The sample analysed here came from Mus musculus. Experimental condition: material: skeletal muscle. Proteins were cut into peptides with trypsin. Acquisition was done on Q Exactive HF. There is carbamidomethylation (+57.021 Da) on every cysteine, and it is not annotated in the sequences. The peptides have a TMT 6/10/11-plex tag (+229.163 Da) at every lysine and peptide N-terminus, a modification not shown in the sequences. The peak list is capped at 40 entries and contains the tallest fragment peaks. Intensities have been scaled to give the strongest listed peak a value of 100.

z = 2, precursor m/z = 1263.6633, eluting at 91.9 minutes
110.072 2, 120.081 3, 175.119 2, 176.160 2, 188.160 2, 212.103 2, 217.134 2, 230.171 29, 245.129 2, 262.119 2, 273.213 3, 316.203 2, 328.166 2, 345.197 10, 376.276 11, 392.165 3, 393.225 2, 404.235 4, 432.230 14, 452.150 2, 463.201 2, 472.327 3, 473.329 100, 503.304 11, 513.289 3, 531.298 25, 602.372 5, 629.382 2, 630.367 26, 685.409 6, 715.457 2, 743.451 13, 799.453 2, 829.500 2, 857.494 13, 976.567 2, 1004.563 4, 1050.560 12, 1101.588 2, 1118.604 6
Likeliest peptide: DSVVLNFNPFM[Oxidation]AFNPDPK
ID confidence: 99%
PTMs: oxidation on M11
Intensity explained: 90%
Taxon: Mus musculus
Neutral mass: 2525.312 Da
Marked peaks: 473.33 -> y2, 230.17 -> intact tag, 630.37 -> b4, 531.30 -> b3, 432.23 -> b2, 857.49 -> b6, 743.45 -> b5, 376.28 -> y1, 503.30 -> a3, 345.20 -> b1, 685.41 -> y4, 1118.60 -> b8, 602.37 -> a4, 1004.56 -> b7, 404.24 -> a2, 120.08 -> immonium F, 392.17 -> int(PFM[Oxidation]), 513.29 -> b3-H2O, 829.50 -> a6, 212.10 -> int(NP), 715.46 -> a5, 1101.59 -> b8-NH3, 976.57 -> a7, 262.12 -> int(NF), 799.45 -> y5, 217.13 -> int(PF-CO), 245.13 -> int(PF), 463.20 -> int(PFM[Oxidation]A)